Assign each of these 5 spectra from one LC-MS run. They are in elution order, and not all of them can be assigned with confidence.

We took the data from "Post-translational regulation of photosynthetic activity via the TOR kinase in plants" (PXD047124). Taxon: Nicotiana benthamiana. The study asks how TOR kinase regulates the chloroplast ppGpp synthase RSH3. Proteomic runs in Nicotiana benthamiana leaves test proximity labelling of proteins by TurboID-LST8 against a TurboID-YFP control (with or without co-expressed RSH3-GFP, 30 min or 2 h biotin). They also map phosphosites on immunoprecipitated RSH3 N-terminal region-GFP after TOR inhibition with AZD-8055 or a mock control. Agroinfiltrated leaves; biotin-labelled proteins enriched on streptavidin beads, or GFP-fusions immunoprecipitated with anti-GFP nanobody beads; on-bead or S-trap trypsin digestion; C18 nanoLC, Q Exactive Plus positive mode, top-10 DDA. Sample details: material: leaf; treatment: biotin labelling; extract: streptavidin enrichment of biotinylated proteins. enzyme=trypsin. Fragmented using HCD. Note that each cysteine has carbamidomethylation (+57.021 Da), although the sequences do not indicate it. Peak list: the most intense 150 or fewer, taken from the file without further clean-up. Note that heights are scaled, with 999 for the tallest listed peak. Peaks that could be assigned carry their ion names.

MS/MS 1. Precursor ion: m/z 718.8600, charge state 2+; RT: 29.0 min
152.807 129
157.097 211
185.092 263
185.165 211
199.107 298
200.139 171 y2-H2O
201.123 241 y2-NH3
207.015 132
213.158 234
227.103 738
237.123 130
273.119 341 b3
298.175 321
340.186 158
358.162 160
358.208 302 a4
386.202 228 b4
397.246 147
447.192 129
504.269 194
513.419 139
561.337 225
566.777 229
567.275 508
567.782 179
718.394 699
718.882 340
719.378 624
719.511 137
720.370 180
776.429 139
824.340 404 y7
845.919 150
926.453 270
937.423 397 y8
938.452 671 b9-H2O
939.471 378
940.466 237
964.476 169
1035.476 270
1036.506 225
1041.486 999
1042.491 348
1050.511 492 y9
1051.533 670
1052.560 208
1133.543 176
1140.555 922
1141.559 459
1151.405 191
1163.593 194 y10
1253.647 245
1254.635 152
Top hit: ASNILIDDNFDAK selected as M+1 (prob. 80%)

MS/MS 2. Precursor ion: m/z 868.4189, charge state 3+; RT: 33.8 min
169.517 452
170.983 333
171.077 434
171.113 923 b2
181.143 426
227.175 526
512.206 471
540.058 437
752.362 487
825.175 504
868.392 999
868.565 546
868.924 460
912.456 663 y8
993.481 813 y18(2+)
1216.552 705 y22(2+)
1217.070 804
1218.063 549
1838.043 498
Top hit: AVSTEEGEQFAKENGLIFM(ox)EASAK selected as M+1 (prob. 60%)

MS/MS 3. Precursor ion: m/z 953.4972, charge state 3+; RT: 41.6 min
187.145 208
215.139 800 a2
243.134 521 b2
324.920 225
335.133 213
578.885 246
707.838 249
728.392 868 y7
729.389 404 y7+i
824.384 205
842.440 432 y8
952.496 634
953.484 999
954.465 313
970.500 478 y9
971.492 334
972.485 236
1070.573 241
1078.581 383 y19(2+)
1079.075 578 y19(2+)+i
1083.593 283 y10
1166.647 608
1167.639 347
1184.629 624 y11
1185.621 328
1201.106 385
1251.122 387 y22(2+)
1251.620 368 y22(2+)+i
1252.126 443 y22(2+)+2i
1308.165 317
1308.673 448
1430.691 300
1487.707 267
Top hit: ELLTDEPFTREDLITIQNPNALDAK selected as M+2 (prob. 90%)

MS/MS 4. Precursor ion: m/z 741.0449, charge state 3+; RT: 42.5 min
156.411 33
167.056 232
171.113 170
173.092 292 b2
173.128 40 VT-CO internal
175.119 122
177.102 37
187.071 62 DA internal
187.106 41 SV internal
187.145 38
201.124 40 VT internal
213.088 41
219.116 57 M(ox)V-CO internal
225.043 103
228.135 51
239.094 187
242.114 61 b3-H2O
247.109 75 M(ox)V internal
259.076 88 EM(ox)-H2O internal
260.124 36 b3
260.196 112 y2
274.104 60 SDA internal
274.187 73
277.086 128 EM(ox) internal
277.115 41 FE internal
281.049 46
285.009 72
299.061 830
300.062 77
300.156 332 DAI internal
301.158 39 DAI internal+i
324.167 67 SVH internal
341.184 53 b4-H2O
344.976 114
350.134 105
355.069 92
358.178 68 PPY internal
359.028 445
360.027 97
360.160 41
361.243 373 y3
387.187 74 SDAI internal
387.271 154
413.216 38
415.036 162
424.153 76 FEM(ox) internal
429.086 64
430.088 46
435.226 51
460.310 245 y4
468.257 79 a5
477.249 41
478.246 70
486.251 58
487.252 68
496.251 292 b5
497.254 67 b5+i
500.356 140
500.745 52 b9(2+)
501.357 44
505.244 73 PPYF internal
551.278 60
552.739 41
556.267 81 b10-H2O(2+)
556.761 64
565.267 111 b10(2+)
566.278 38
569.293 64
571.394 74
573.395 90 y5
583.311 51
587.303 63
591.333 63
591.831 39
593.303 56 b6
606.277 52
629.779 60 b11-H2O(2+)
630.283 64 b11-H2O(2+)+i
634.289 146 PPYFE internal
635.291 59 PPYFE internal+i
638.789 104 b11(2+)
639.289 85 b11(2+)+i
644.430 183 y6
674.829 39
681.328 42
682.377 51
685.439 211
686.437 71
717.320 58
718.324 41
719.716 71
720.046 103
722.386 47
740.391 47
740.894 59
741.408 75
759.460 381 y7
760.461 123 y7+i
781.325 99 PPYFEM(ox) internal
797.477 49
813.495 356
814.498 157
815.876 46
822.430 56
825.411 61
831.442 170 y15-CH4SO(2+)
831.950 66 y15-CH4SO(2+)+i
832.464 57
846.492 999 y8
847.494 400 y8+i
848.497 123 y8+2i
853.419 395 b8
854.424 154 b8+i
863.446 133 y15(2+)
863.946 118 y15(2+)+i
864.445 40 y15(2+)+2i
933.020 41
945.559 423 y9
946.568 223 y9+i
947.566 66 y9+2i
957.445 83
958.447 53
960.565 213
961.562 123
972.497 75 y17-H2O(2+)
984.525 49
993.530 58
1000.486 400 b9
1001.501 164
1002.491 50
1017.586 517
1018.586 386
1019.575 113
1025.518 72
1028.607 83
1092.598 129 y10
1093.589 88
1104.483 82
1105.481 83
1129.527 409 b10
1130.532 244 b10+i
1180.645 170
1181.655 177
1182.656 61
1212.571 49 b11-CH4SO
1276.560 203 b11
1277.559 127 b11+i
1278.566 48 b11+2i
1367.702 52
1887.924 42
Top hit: TASVHPPYFEM(ox)VSDAIVTLK (prob. 75%)

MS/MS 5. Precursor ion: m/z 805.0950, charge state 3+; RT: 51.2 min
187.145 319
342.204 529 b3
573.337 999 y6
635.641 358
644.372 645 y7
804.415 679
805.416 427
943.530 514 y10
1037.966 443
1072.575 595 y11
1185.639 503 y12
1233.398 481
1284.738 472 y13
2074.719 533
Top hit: ILDVPTSECIVIEDALAGVQAAK selected as M+1 (prob. 90%)